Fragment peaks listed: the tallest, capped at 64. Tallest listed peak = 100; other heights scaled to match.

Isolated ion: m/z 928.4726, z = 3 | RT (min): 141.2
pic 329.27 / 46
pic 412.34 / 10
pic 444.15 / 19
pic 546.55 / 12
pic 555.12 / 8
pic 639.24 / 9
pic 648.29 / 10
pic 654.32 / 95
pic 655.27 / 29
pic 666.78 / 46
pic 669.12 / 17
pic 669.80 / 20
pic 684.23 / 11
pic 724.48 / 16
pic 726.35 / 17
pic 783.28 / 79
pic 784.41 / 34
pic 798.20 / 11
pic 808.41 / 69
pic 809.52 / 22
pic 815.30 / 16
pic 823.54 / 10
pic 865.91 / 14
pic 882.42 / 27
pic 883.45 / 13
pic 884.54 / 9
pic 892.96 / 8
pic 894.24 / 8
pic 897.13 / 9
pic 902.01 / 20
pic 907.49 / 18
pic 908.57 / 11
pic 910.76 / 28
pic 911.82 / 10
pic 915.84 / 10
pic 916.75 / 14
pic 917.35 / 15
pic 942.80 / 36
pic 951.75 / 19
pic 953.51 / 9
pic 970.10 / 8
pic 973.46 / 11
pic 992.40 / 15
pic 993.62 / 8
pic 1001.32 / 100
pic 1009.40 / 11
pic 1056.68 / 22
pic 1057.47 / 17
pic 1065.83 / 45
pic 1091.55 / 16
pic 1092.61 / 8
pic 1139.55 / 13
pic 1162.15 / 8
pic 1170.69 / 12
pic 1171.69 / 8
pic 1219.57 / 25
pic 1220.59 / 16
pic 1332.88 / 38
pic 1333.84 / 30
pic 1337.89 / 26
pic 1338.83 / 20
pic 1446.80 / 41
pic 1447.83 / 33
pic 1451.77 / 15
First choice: [TMT6plex]-VFTAC[Carbamidomethyl]PWQINPEGTAVEPLDPGR
Confidence: 0.99
Lower-ranked matches: n/a
Mods: a TMT 6/10/11-plex tag on the N-terminus and carbamidomethylation on C5 | Formula: C122[13C]4H192N31[15N]O37S | Theoretical neutral mass: 2782.3951 Da | Share of listed intensity explained: 65% | Bonds covered: 12 of 22 | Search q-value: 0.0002 | Protein match: Ion-transporting P-type ATPase (PAPYR_1579, A0ABQ8USS9) | Organism: Paratrimastix pyriformis | Precursor neutral mass: 2782.396 Da | Residues whose order the peaks leave open: V1-A4, P6-W7, P11-G13, P18-L19, D20-R23
Fragment ions: y(4) at 444.15, y(6) at 654.32, y(8) at 882.42, y(9) at 953.51, y(13)²⁺ at 669.80, y(14) at 1451.77, y(14)²⁺ at 726.35, b(4) at 648.29, b(5) at 808.41, b(7) at 1091.55, b(8) at 1219.57, b(9) at 1332.88, b(10) at 1446.80, b(13)²⁺ at 865.91, b(14)²⁺ at 915.84, b(15)²⁺ at 951.75, b(16)²⁺ at 1001.32, b(17)²⁺ at 1065.83, b(19)²⁺ at 1170.69, b(15)-H2O²⁺ at 942.80, b(17)-H2O²⁺ at 1056.68, y(3) or b(1) at 329.27, y(7) or y(15)²⁺ at 783.28, y(6) M+1 at 655.27, b(5) M+1 at 809.52, y(8) M+1 at 883.45, b(7) M+1 at 1092.61, b(8) M+1 at 1220.59, b(9) M+1 at 1333.84, b(10) M+1 at 1447.83

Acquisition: The analysed material came from Paratrimastix pyriformis. Experimental condition: material: cells; tmt channels: differential centrifugation subcellular fractions (LOPIT). Protease for the digest: trypsin. Mass spectrometer Orbitrap Fusion, fragmentation CID. Expect fragment mass errors of up to 0.5 m/z.